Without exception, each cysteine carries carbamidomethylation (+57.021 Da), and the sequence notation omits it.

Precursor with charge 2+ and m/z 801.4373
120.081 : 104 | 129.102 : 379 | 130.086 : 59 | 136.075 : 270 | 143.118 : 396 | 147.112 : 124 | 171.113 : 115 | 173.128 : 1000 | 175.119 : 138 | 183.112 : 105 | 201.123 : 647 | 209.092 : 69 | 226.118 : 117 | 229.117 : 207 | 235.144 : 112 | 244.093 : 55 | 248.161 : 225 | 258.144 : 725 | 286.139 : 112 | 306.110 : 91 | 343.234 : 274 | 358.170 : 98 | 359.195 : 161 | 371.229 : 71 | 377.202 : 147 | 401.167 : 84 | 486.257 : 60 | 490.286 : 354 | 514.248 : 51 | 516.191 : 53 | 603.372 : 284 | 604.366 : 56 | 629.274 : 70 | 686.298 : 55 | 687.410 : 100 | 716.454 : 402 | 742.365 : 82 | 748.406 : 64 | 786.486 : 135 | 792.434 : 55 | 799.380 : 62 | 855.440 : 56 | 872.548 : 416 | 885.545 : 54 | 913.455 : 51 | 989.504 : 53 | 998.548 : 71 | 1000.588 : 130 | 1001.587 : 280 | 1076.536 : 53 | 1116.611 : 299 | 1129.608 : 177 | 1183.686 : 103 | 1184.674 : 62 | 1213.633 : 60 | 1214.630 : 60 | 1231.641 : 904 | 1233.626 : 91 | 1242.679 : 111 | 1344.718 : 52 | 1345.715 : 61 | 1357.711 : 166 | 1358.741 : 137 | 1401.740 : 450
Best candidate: SLGIDDEGVLLLETK
Confidence: 99%
Modifications: none
Precursor mass error: +2.5 ppm
Cleavages seen: 12 of 14
Protein's organism: Bacillus atrophaeus
Matched peaks: 173.128 (a2), 1231.641 (y11), 258.144 (b3), 201.123 (b2), 1401.740 (y13), 872.548 (y8), 716.454 (y6), 143.118 (LG-CO internal), 129.102 (y1-H2O), 490.286 (y4), 1116.611 (y10), 603.372 (y5), 1001.587 (y9), 343.234 (a4), 248.161 (y2), 229.117 (ID internal), 359.195 (y3-H2O), 377.202 (y3), 147.112 (y1), 171.113 (LG internal), 286.139 (GID internal), 183.112 (b2-H2O), 401.167 (GIDD internal), 371.229 (b4), 1345.715 (y12 iso1), 486.257 (b5), 1214.630 (y11-H2O iso1), 1213.633 (y11-H2O), 130.086 (y1-NH3), 792.434 (prec-H2O++), 1344.718 (y12)

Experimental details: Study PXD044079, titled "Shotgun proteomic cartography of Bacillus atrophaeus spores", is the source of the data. organism=Bacillus atrophaeus ATCC 9372. Experimental condition: strain: ATCC 9372; material: spores; extract: SDS-PAGE single band, trypsin digest. Digestion protease: trypsin. Analysis was carried out on Q Exactive HF.